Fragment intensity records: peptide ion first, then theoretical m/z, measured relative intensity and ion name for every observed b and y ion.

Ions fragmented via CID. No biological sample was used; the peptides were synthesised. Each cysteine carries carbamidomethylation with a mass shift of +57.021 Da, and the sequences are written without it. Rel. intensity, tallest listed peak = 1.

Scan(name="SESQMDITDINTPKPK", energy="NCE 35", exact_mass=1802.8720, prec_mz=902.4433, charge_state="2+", mz=[1587.805,1560.721,1500.773,1372.714,1335.573,1241.674,1234.526,1126.647,1120.483,1013.563,1007.399,912.515,892.372,858.927,797.488,794.406,791.324,780.864,750.890,686.861,684.404,678.240,570.361,563.827,563.213,469.313,432.173,372.261], intensity=[0.03,0.06,0.02,0.34,0.10,0.62,0.05,0.46,0.10,1.00,0.14,0.27,0.03,0.02,0.43,0.54,0.16,0.02,0.05,0.05,0.29,0.12,0.12,0.01,0.06,0.19,0.02,0.02], ann=["y_14","b_14","y_13","y_12","b_12","y_11","b_11","y_10","b_10","y_9","b_9","y_8","b_8","y_15^2","y_7","y_14^2","b_7","b_14^2","y_13^2","y_12^2","y_6","b_6","y_5","y_10^2","b_5","y_4","b_4","y_3"])

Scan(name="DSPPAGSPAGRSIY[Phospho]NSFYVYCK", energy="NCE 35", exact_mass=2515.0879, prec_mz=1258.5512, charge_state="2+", mz=[1947.827,1904.840,1807.787,1784.764,1736.750,1550.664,1523.628,1436.596,1323.512,1201.038,1193.591,1185.499,1157.522,1108.995,1105.483,1080.507,1060.469,1024.950,996.440,993.475,974.417,966.439,952.924,904.397,879.407,868.879,762.317,732.339,709.315,612.262,569.275,470.207], intensity=[0.04,0.03,0.01,0.02,0.03,0.03,0.05,0.04,0.04,1.00,0.05,0.01,0.49,0.35,0.01,0.05,0.06,0.08,0.04,0.04,0.03,0.05,0.09,0.01,0.04,0.01,0.01,0.08,0.02,0.01,0.07,0.15], ann=["b_18","y_15","y_14","b_17","y_13","b_15","y_11","y_10","y_9","y_21^2","b_13","b_21^2","y_20^2","y_19^2","b_20^2","b_12","y_18^2","y_17^2","y_16^2","b_11","b_18^2","y_7","y_15^2","y_14^2","y_6","y_13^2","y_11^2","y_5","b_8","b_7","y_4","y_3"])

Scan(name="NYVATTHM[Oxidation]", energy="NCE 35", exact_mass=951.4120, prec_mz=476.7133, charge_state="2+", mz=[838.376,787.373,675.313,576.245,549.267,505.208,448.219,419.692,404.160,394.190,377.182,338.160,303.112,278.114,166.053], intensity=[0.02,0.06,1.00,0.86,0.03,0.22,0.13,0.15,0.07,0.02,0.58,0.01,0.04,0.53,0.02], ann=["y_7","b_7","y_6","y_5","b_5","y_4","b_4","y_7^2","y_3","b_7^2","b_3","y_6^2","y_2","b_2","y_1"])

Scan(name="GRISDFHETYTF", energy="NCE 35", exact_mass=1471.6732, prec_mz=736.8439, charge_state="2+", mz=[1206.554,1043.490,944.415,942.443,813.400,797.346,708.333,676.341,660.288,654.304,603.781,573.741,531.245,530.225,529.273,522.249,471.725,430.197,414.246,407.204,267.134], intensity=[0.18,0.24,0.24,0.51,0.47,0.14,0.04,0.24,0.14,1.00,0.84,0.04,0.08,0.16,0.82,0.94,0.47,0.06,0.06,0.12,0.12], ann=["b_10","b_9","y_7","b_8","b_7","y_6","y_11^2","b_6","y_5","b_11^2","b_10^2","y_9^2","y_4","y_8^2","b_5","b_9^2","b_8^2","y_3","b_4","b_7^2","y_2"])

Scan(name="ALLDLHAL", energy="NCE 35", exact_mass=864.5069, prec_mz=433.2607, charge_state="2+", mz=[734.420,681.393,663.382,568.309,526.324,453.282,413.239,397.742,367.713,341.200,340.198,298.213,185.128], intensity=[0.02,1.00,0.02,0.30,0.02,0.08,0.05,0.04,0.02,0.12,0.03,0.09,0.35], ann=["b_7","y_6","b_6","y_5","b_5","y_4","b_4","y_7^2","b_7^2","y_6^2","y_3","b_3","b_2"])

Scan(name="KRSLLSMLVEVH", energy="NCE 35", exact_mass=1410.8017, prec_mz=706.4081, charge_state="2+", mz=[1283.714,1256.740,1157.671,1127.613,1040.581,1028.629,929.560,927.497,816.476,814.413,727.381,685.436,642.361,628.873,598.404,596.340,579.339,564.310,520.794,514.818,485.319,483.256,465.284,464.252,407.710,384.188,285.203,255.145], intensity=[0.27,1.00,0.30,0.30,0.01,0.20,0.20,0.03,0.07,0.13,0.03,0.26,0.09,0.23,0.06,0.06,0.20,0.04,0.03,0.07,0.37,0.06,0.07,0.06,0.01,0.06,0.03,0.09], ann=["y_11","b_11","b_10","y_10","y_9","b_9","b_8","y_8","b_7","y_7","y_6","b_6","y_11^2","b_11^2","b_5","y_5","b_10^2","y_10^2","y_9^2","b_9^2","b_4","y_4","b_8^2","y_8^2","y_7^2","y_3","b_2","y_2"])

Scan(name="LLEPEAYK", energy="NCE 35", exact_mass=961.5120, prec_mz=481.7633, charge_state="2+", mz=[849.435,816.414,736.351,607.309,453.271,425.221,381.213,368.679,356.218,310.176,227.175], intensity=[0.04,0.02,1.00,0.48,0.03,0.02,0.03,0.02,0.16,0.02,0.38], ann=["y_7","b_7","y_6","y_5","b_4","y_7^2","y_3","y_6^2","b_3","y_2","b_2"])

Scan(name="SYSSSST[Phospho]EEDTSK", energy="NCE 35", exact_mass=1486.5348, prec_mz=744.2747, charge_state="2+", mz=[1341.437,1254.405,1237.447,1153.357,1150.415,1063.383,1038.330,976.351,909.287,889.319,708.305,700.759,619.227,599.231,579.262,575.711,532.195,512.199,450.219,425.167,338.135,335.193,251.103,234.145], intensity=[0.01,0.06,0.81,0.10,0.44,0.28,0.09,0.37,0.08,0.09,0.19,0.06,1.00,0.07,0.30,0.06,0.14,0.09,0.36,0.01,0.11,0.16,0.29,0.04], ann=["b_12","b_11","y_11","b_10","y_10","y_9","b_9","y_8","b_8","y_7","y_6","y_12^2","y_11^2","b_6","y_5","y_10^2","y_9^2","b_5","y_4","b_4","b_3","y_3","b_2","y_2"])

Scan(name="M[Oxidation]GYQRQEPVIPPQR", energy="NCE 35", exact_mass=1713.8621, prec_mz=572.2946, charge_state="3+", mz=[1219.691,1218.594,1105.510,935.531,909.388,806.488,784.421,780.346,755.910,709.436,674.378,658.327,652.287,610.367,609.800,553.258,532.298,503.724,497.283,496.186,468.269,455.198,403.748,400.230,390.677,368.127,305.687,249.145,205.064,200.619,175.119], intensity=[0.03,0.04,0.04,0.01,0.28,0.34,0.02,0.03,0.06,0.07,0.14,0.04,0.02,0.67,0.38,0.64,0.02,0.16,1.00,0.02,0.01,0.32,0.41,0.09,0.04,0.05,0.02,0.12,0.01,0.01,0.01], ann=["y_10","b_10","b_9","y_8","b_7","y_7","y_13^2","b_6","y_12^2","y_6","y_11^2","b_11^2","b_5","y_5","b_10^2","b_9^2","y_9^2","b_8^2","y_4","b_4","y_8^2","b_7^2","y_7^2","y_3","b_6^2","b_3","y_5^2","y_4^2","b_2","y_3^2","y_1"])

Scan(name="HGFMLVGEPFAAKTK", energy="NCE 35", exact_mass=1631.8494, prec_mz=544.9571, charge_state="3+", mz=[1257.609,1047.583,948.515,891.493,871.413,762.451,748.403,743.879,742.370,719.892,693.355,685.349,665.398,646.358,593.789,586.281,580.837,558.271,524.295,518.330,484.737,474.761,473.197,447.293,446.250,436.210,381.729,376.255,371.689,343.178,342.156,293.644,248.160,195.088], intensity=[0.01,0.01,0.11,0.02,0.50,0.74,0.15,0.12,0.21,0.07,0.02,0.37,0.11,0.03,0.02,0.34,0.01,0.03,0.05,0.17,0.02,0.17,0.07,0.09,0.02,0.01,1.00,0.03,0.10,0.08,0.02,0.02,0.02,0.02], ann=["b_12","y_10","y_9","y_8","b_8","y_7","y_14^2","b_14^2","b_7","y_13^2","b_13^2","b_6","y_6","y_12^2","b_11^2","b_5","y_11^2","b_10^2","y_10^2","y_5","b_9^2","y_9^2","b_4","y_4","y_8^2","b_8^2","y_7^2","y_3","b_7^2","b_6^2","b_3","b_5^2","y_2","b_2"])

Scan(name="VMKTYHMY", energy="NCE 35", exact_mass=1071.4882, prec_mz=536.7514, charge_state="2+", mz=[973.427,891.422,842.387,760.381,714.292,623.322,613.244,487.217,460.259,450.181,446.214,421.697,380.694,359.211,357.649,313.122,231.116,182.081], intensity=[0.11,0.21,1.00,0.69,0.60,0.06,0.19,0.55,0.11,0.15,0.81,0.80,0.34,0.06,0.04,0.28,0.18,0.23], ann=["y_7","b_7","y_6","b_6","y_5","b_5","y_4","y_7^2","b_4","y_3","b_7^2","y_6^2","b_6^2","b_3","y_5^2","y_2","b_2","y_1"])

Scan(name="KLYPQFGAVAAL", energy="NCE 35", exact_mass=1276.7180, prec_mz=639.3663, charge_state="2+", mz=[1146.631,1075.594,1004.556,905.488,834.451,777.429,648.372,630.361,573.819,538.300,502.782,501.303,453.248,444.282,405.250,373.245,274.176,242.186,203.139], intensity=[0.07,0.36,0.36,0.28,0.07,0.14,0.02,0.21,1.00,0.66,0.22,0.05,0.05,0.03,0.03,0.10,0.05,0.03,0.07], ann=["b_11","b_10","b_9","b_8","b_7","b_6","y_7","b_5","b_11^2","b_10^2","b_9^2","y_6","b_8^2","y_5","b_3","y_4","y_3","b_2","y_2"])

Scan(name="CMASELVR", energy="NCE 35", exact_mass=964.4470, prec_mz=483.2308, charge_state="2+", mz=[805.424,791.343,692.274,674.383,603.346,579.190,516.314,450.148,387.271,363.116,337.695,292.078,274.187,175.119], intensity=[0.03,0.05,0.03,1.00,0.42,0.02,0.10,0.03,0.10,0.25,0.01,0.25,0.08,0.08], ann=["y_7","b_7","b_6","y_6","y_5","b_5","y_4","b_4","y_3","b_3","y_6^2","b_2","y_2","y_1"])